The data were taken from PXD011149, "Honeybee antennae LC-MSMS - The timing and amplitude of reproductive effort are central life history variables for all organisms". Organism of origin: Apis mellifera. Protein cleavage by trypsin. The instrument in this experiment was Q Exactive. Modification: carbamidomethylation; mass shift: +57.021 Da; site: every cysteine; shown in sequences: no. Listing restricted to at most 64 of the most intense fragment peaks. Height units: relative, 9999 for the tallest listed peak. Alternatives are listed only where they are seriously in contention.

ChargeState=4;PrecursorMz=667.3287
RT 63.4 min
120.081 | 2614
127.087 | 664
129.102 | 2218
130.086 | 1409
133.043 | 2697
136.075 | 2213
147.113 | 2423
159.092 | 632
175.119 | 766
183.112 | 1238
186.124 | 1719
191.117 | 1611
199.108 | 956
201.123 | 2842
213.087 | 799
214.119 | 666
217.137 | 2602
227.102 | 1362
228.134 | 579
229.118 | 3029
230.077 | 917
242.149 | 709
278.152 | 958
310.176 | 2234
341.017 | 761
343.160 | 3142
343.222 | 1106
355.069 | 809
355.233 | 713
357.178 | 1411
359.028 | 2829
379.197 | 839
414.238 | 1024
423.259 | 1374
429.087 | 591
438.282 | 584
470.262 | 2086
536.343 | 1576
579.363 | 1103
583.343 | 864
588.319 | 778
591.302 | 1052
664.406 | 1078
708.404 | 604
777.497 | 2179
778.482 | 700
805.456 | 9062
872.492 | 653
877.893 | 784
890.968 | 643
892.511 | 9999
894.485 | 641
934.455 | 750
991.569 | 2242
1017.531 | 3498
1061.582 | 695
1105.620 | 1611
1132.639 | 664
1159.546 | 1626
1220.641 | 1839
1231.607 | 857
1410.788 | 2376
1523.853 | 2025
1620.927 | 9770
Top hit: GPWIHPEIDNPEYTPDPELYKR
Reliability: 90%
Modifications: none
Formula: C123H176N30O37
Calculated mass: 2665.2813 Da
Backbone bonds with an ion: 7 of 21
Protein: Calreticulin (409165, A0A7M7GLV6)
Location: 286-307
Taxon: Apis mellifera
Precursor neutral mass: 2665.286 Da
Order not shown by the fragments: G1-H5, P6-N10, P11-T14, P15-D16, L19-K21
Fragment assignments: 127.087 -> a2; 136.075 -> imm(Y); 159.092 -> imm(W); 175.119 -> y1; 579.363 -> y4; 591.302 -> b5; 708.404 -> y5; 805.456 -> y6; 1017.531 -> y8; 1159.546 -> b10